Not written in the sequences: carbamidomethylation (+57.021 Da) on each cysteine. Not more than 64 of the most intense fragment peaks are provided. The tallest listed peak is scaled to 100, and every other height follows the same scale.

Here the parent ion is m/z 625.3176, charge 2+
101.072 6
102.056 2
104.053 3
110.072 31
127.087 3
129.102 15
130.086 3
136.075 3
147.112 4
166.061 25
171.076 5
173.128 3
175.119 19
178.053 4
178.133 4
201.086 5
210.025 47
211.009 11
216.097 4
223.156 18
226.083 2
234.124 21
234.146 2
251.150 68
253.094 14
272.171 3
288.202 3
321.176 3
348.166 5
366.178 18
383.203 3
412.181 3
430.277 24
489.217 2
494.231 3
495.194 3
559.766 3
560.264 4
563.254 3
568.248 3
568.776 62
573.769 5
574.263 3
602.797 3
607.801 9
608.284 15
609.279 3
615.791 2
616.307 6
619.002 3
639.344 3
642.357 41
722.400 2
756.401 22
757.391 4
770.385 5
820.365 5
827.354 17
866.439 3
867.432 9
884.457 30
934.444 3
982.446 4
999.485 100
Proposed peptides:
1. LHDQNPDAALR: 0.99
Modifications: none
Molecular formula: C52H84N18O18
Bonds covered: 8 of 10
Protein: Coatomer subunit epsilon (COPE, O14579)
Protein positions: 128-138
Organism: Homo sapiens
Neutral mass: 1248.621 Da
Stretches of unproven order: P6-D7
Peak labels: 101.072 is imm. Q; 110.072 is imm. H; 175.119 is y1; 223.156 is a2; 251.150 is b2; 253.094 is int HD; 288.202 is y2; 348.166 is b3-H2O; 366.178 is b3; 430.277 is y4; 494.231 is b4; 495.194 is int HDQN; 559.766 is y10-H2O²⁺; 560.264 is y10-NH3²⁺; 568.776 is y10²⁺; 608.284 is b5; 616.307 is precursor-H2O²⁺; 642.357 is y6; 756.401 is y7; 820.365 is b7; 867.432 is y8-NH3; 884.457 is y8; 999.485 is y9

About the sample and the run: Material from Homo sapiens was analysed. Sample conditions: material: lung tissue; clinical group: lung adenocarcinoma tumor; method: nanoLC-MS/MS, Q Exactive Plus, data-dependent, label-free. Peptide fragmentation: HCD.